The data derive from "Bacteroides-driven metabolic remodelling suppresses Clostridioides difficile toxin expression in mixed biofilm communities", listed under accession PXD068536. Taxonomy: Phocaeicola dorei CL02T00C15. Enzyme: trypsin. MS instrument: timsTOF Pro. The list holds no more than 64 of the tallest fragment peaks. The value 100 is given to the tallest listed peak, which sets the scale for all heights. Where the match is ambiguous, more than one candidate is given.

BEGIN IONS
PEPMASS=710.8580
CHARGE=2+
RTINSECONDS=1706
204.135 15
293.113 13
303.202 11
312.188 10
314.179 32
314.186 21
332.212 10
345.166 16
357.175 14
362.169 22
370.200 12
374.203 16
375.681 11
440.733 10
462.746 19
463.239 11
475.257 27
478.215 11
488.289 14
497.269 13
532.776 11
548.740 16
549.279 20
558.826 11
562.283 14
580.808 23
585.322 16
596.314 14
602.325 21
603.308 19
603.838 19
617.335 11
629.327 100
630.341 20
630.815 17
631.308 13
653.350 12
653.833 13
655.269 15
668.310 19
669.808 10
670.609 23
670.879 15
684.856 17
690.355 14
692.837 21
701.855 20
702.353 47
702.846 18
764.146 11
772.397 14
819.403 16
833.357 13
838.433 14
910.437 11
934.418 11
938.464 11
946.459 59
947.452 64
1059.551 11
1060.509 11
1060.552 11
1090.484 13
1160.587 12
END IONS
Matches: {"YPTISQENGVQGK": "firm"}
Mods: none | Error: +1.4 ppm | Intensity explained: 38% | Cleavages seen: 9 of 12
Annotation: 204.135 -> y2+, 314.186 -> y3-H2O+, 362.169 -> b3+, 475.257 -> b4+, 488.289 -> y5+, 562.283 -> b5+, 580.808 -> y11++, 602.325 -> y6+, 629.327 -> y12++, 690.355 -> b6+, 701.855 -> p-H2O++, 702.353 -> p-NH3++, 819.403 -> b7+, 946.459 -> y9+, 1059.551 -> y10+, 1060.552 -> y10+ 13C, 1160.587 -> y11+